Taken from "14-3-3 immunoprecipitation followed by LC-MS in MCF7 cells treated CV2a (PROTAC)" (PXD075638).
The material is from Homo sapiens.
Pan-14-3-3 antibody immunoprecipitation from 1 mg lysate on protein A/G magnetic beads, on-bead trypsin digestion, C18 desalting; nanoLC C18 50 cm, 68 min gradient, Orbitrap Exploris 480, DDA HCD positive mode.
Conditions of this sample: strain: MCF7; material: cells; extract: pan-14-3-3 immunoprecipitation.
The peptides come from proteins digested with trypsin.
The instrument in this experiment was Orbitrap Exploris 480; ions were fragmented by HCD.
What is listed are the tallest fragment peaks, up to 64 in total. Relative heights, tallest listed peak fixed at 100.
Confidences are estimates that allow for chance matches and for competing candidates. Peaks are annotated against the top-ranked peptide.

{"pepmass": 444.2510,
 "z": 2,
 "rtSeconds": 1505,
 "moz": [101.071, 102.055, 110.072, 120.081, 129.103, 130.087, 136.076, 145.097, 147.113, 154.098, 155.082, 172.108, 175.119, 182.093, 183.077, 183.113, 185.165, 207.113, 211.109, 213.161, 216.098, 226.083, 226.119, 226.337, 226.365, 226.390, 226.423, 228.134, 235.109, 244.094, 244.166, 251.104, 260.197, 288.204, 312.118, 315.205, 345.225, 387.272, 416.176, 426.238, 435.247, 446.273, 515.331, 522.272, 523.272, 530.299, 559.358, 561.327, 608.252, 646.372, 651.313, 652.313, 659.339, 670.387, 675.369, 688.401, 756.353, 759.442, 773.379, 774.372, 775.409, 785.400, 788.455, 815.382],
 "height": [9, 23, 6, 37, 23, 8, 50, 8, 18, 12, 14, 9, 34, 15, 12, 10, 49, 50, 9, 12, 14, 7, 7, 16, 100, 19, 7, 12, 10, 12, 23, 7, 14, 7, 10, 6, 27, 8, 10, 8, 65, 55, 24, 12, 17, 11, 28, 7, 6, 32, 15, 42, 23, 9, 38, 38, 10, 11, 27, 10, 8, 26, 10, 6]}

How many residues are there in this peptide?
A total of 8 residues.

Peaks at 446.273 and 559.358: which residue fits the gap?
Gap 113.085: leucine or isoleucine (L/I), residue mass 113.084.

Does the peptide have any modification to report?
None to report.

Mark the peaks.
175.119: y1
288.204: y2
345.225: y3
446.273: y4
559.358: y5
688.401: y6
759.442: y7
670.387: y6-H2O
182.093: b2-H2O
183.077: b2-NH3
312.118: b3-NH3
101.071: a1
172.108: a2
435.247: p-H2O++
102.055: imm. E

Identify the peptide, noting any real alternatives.
QAELTGLR
How sure: 0.99

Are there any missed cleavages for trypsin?
No missed cleavages.

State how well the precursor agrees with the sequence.
Since the calculated m/z is 444.2509, the error works out to +0.2 ppm.

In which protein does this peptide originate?
Serine/threonine-protein phosphatase PGAM5, mitochondrial (PGAM5, Q96HS1), residues 127 to 134.